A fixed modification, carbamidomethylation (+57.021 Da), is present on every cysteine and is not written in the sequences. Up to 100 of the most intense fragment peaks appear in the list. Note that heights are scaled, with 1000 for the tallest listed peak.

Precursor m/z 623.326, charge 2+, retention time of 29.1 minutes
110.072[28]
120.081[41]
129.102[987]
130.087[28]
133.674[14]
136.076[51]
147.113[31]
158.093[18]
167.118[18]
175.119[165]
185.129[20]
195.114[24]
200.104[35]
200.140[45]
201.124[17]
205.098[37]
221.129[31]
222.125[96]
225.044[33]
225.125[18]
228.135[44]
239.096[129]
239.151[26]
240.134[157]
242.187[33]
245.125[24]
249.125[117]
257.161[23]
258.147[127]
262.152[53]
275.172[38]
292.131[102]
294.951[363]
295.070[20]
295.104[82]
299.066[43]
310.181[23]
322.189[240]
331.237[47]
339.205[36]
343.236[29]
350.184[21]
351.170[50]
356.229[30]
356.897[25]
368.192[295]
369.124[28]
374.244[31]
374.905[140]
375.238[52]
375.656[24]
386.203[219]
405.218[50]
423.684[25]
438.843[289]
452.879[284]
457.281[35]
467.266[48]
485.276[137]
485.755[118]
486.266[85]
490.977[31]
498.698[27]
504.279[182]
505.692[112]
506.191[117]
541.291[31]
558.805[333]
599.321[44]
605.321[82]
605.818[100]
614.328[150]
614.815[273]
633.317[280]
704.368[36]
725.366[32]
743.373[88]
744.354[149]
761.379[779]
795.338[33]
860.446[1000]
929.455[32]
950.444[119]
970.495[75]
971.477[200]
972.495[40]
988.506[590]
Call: Q(+0.98)KQVQEEISR - almost certain
Intensity explained: 56%
Backbone bonds with an ion: 9 of 9
Organism: Homo sapiens
Residues whose order the peaks leave open: none
Ion assignments:
158.093 y1-NH3
175.119 y1
200.140 internal QV-CO
201.124 internal IS
228.135 internal QV
240.134 b2-H2O
245.125 y2-NH3
257.161 internal KQ
258.147 b2
262.152 y2
356.229 internal KQV
368.192 b3-H2O
375.238 y3
386.203 b3
457.281 a4
467.266 b4-H2O
485.276 b4
485.755 y8-H2O^2
486.266 y4-H2O
504.279 y4
558.805 y9^2
614.328 p-H2O^2
614.815 p-NH3^2
633.317 y5
743.373 y6-H2O
744.354 y6-NH3
761.379 y6
860.446 y7
970.495 y8-H2O
971.477 y8-NH3
988.506 y8

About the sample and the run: Taxon: Homo sapiens. MS2 fragmentation method: HCD.